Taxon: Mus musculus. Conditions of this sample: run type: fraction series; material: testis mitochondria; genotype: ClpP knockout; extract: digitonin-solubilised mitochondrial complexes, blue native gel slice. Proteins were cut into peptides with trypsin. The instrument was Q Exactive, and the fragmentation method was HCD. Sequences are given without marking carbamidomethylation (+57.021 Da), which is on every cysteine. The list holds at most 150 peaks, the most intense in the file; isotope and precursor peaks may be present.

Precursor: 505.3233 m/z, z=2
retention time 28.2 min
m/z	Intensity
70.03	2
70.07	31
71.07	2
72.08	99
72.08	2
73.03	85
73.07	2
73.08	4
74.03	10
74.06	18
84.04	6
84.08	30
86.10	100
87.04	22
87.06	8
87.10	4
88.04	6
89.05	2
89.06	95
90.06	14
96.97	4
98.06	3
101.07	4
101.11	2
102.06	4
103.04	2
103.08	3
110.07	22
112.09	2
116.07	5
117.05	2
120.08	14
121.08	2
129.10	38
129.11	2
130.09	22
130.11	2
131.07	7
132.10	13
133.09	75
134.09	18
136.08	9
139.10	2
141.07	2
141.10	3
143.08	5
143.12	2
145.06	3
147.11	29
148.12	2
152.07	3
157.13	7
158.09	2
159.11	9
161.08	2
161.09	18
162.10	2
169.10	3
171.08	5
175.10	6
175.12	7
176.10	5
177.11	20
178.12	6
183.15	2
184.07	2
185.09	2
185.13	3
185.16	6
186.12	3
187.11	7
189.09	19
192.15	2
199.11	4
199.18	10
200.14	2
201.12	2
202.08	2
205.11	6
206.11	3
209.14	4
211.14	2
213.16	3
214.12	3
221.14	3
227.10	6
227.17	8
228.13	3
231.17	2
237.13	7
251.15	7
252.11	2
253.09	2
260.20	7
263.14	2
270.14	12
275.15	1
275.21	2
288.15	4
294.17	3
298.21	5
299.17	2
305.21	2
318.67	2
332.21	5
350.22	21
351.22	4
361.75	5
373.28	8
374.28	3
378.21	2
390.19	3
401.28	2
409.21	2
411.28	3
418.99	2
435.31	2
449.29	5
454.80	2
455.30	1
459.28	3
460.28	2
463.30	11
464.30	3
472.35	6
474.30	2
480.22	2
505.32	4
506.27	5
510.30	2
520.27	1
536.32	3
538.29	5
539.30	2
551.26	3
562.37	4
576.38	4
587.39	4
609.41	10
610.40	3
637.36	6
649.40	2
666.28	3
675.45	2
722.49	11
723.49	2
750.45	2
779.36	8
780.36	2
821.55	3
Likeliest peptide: TSVLHVLIK, 99%
Modifications: none
Theoretical neutral mass: 1008.6332 Da
Precursor error: -1.1 ppm
Backbone bonds with an ion: 8 of 8
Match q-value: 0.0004
Taxon: Mus musculus
Measured neutral mass: 1008.632 Da
Peak identities: 86.10 L/I immonium, 72.08 V immonium, 129.10 y(1)-H2O, 84.08 K-NH3 immonium, 147.11 y(1), 130.09 y(1)-NH3, 110.07 H immonium, 350.22 internal VLH, 189.09 b(2), 161.09 a(2), 74.06 a(1), 270.14 b(3)-H2O, 463.30 internal LHVL, 722.49 y(6), 609.41 y(5), 373.28 y(3), 260.20 y(2), 472.35 y(4), 637.36 b(6), 171.08 b(2)-H2O, 361.75 y(6)++, 538.29 b(5), 449.29 internal VLHV, 505.32 p++, 87.10 L/I immonium M+1, 351.22 internal VLH M+1, 288.15 b(3), 821.55 y(7), 411.28 y(7)++, 610.40 y(5) M+1, 464.30 internal LHVL M+1, 750.45 b(7), 723.49 y(6) M+1, 130.11 y(1)-H2O M+1, 305.21 y(5)++, 454.80 y(8)++, 539.30 b(5) M+1, 510.30 a(5), 101.11 K immonium, 148.12 y(1) M+1, 455.30 y(8)++ M+1